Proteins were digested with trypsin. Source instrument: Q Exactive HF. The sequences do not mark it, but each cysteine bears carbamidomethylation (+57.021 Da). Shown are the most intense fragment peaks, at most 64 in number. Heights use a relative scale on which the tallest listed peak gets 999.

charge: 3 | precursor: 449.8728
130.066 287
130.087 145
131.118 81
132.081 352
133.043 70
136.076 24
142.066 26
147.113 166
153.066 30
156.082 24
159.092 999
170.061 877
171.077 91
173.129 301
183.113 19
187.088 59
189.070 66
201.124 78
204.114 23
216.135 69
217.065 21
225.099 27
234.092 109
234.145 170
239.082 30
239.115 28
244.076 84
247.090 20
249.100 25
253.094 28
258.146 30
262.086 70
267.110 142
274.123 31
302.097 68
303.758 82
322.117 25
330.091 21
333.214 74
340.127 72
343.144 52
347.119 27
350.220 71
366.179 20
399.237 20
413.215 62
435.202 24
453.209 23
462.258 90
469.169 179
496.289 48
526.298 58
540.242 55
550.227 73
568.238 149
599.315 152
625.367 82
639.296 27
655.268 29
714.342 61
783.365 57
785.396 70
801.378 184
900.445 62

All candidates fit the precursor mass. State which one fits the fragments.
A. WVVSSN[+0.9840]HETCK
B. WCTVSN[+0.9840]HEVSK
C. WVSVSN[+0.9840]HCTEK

(B)

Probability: 99%
Identified fragments: y1-NH3 = 130.09; Imm-C(cam) = 133.04; y1 = 147.11; Imm-W = 159.09; y2-H2O = 216.14; y2 = 234.15; internal SN[+0.9840]H-H2O = 322.12; y3 = 333.21; internal SN[+0.9840]H = 340.13; b2 = 347.12; internal HEV = 366.18; internal HEVS = 453.21; y4 = 462.26; internal SN[+0.9840]HE = 469.17; y5 = 599.32; y6 = 714.34; y7-H2O = 783.37; y7 = 801.38; y8 = 900.45